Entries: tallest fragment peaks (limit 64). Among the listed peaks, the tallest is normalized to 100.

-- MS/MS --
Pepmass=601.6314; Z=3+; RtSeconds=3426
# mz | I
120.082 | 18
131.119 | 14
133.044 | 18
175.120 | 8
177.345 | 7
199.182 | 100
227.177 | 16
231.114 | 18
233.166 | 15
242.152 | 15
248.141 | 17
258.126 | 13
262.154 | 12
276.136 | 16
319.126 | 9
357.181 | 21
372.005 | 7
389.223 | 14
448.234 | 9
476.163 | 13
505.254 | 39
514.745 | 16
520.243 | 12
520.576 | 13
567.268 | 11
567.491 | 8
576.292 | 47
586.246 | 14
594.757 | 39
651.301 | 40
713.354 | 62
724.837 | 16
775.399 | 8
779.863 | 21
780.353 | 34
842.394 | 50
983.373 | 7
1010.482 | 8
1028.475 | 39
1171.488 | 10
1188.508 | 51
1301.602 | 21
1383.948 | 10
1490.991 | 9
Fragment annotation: 175.120 = y1 +R, 262.154 = y2 +S, 448.234 = y3 +W, 505.254 = y4 +G, 576.292 = y5 +A, 713.354 = y6 +H, 357.181 = y6++, 842.394 = y7 +E, 1028.475 = y8 +W, 514.745 = y8++, 1188.508 = y9 +C[+57.0215], 594.757 = y9++, 1301.602 = y10 +L, 651.301 = y10++, 724.837 = y11++ +F, 227.177 = b2 +LL, 1171.488 = y9-NH3, 586.246 = y9-NH3++, 779.863 = y12-H2O++, 780.353 = y12-NH3++, 199.182 = a2, 242.152 = int. LQ, 248.141 = int. QF-CO, 276.136 = int. QF, 389.223 = int. LQF, 476.163 = int. C[+57.0215]WE, 120.082 = Imm-F, 133.044 = Imm-C(cam)
Candidate peptides:
* LLQFLC[+57.0215]WEHAGWSR - 99%
PTMs: carbamidomethylation on C6
Precursor mass error: +0.1 ppm
Matched intensity: 82%
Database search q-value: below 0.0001
Protein: ubiquitinyl hydrolase 1 (LOC113492721, A0A7E5VD15)
Organism: Trichoplusia ni
Order not fixed by the main ion series: none

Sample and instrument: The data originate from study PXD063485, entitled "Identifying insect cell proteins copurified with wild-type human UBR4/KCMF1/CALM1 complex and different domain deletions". Material from Trichoplusia ni was analysed. Conditions of this sample: strain: High Five cells; material: purified recombinant human UBR4/KCMF1/CALM1 complex with copurified insect proteins; extract: HisTrap affinity and size-exclusion purification. The digest was prepared with trypsin. Fragmentation by HCD; spectra measured on Orbitrap Exploris 480.